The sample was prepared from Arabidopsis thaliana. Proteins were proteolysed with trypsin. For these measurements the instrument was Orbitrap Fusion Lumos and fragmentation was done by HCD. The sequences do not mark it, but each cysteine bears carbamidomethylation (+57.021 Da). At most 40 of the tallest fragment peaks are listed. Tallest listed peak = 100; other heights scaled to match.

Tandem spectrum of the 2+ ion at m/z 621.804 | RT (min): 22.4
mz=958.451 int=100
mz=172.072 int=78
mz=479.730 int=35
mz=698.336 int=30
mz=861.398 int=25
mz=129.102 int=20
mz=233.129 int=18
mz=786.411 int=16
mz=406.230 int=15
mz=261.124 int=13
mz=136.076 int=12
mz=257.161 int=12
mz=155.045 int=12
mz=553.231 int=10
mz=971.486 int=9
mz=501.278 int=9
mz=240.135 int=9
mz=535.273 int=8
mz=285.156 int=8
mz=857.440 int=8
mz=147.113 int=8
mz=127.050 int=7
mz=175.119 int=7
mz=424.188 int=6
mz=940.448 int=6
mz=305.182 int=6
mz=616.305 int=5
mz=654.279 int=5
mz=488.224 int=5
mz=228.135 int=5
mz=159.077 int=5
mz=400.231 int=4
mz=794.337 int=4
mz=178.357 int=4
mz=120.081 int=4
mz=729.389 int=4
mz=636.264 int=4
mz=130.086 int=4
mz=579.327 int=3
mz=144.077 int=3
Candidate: GNIPYYETSAK
P(correct): 99%
Other candidates: -
Modifications: none
Share of listed intensity explained: 80%
Backbone bonds with an ion: 8 of 10
Residues whose order the peaks leave open: G1-N2, S9-A10
What each peak is: y1 147.113; y3 305.182; y4 406.230; y5 535.273; y6 698.336; y7 861.398; y8 958.451; y8^2+ 479.730; b2 172.072; b3 285.156; y1-H2O 129.102; y1-NH3 130.086; y8-H2O 940.448; b2-NH3 155.045; a2 144.077; a3 257.161; internal NI 228.135; internal PY-CO 233.129; internal PY 261.124; internal PYY 424.188; internal PYYE 553.231; internal PYYET 654.279; Y immonium 136.076
Probably co-isolated: SALNAGLDTPQR/2 at m/z 621.83, with b2 159.077; y1 175.119; y3 400.231; y4 501.278; y5 616.305; y6 729.389; y7 786.411; y9 971.486